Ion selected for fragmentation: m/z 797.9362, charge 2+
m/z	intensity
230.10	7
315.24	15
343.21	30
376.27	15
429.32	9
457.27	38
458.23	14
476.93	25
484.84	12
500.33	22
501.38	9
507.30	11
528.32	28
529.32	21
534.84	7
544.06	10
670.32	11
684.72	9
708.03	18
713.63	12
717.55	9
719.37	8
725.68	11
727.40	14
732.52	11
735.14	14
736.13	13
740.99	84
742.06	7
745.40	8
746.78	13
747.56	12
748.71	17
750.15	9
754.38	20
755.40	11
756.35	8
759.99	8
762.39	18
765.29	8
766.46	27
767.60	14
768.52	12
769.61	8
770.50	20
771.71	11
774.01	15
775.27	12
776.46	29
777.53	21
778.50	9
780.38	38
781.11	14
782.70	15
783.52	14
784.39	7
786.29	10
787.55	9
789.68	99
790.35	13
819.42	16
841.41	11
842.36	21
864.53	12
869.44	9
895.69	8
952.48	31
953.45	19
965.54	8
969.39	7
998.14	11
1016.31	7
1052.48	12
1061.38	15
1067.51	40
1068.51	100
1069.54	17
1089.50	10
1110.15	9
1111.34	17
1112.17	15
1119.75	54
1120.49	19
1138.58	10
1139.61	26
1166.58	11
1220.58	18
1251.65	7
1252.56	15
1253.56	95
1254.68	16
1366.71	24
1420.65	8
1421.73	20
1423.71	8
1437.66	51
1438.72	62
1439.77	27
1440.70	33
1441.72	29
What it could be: {"[TMT6plex]-LNAPENGYMK[TMT6plex]": "firm"}
Modifications: a TMT 6/10/11-plex tag on the N-terminus and a TMT 6/10/11-plex tag on K10
Theoretical neutral mass: 1593.8591 Da
Error: -0.8 ppm
Backbone bonds with an ion: 8 of 9
Measured neutral mass: 1593.858 Da
Order taken from the database: P4-E5
Labelled peaks: 315.24: a1 | 343.21: b1 | 376.27: y1 | 429.32: a2 | 457.27: b2 | 458.23: b2 iso1 | 500.33: a3 | 507.30: y2 | 528.32: b3 | 670.32: y3 | 727.40: y4 | 754.38: b5 | 755.40: b5 iso1 | 841.41: y5 | 1067.51: y7 | 1138.58: y8 | 1252.56: y9

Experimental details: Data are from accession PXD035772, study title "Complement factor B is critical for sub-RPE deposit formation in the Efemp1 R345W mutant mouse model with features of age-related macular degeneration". Organism: Mus musculus. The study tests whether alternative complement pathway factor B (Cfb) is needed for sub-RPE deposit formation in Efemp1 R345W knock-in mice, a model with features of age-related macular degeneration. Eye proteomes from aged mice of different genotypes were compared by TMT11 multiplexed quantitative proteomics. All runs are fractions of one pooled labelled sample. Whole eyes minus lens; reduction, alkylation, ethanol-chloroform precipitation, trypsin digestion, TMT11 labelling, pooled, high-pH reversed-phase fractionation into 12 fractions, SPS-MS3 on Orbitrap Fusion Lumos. The digest was prepared with trypsin. Note that the data were acquired on Orbitrap Fusion Lumos with CID fragmentation. Expect fragment mass errors of up to 0.5 m/z.